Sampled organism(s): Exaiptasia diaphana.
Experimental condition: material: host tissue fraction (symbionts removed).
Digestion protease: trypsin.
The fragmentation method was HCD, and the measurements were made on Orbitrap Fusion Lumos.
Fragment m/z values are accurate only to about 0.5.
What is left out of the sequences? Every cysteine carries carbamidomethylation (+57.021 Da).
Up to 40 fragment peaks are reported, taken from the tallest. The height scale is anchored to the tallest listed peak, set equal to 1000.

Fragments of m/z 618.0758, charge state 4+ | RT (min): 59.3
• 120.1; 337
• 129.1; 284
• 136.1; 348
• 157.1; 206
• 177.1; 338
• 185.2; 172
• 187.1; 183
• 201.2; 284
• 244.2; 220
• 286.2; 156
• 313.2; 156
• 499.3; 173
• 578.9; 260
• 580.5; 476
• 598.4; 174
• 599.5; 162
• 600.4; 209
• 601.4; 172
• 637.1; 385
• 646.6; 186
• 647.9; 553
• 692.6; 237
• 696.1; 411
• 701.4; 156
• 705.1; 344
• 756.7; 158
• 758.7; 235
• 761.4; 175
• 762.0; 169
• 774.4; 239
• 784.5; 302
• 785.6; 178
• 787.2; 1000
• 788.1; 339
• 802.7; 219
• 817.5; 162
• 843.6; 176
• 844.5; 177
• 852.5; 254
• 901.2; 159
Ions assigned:
ion	m/z
y1-H2O+	129.1
a2+ or b3++	157.1
b2+	185.2
y2-NH3+	187.1
b3+	313.2
b5+	499.3
y12++	580.5
b6+	598.4
y13++	637.1
y15++	758.7
b8+	784.5
b8+ 13C	785.6
y16++	787.2
y17++	843.6
y18++	901.2
Sequences that fit: {"ALQGEVADLGDQLGEGGKSVVELGK": "probable"}
Theoretical neutral mass: 2468.2758 Da
Precursor error: -0.7 ppm
Matched intensity: 40%
Bond coverage: 10 of 24
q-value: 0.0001
Residues whose order the peaks leave open: A1-L2, G4-E5, D11-Q12, G14-K25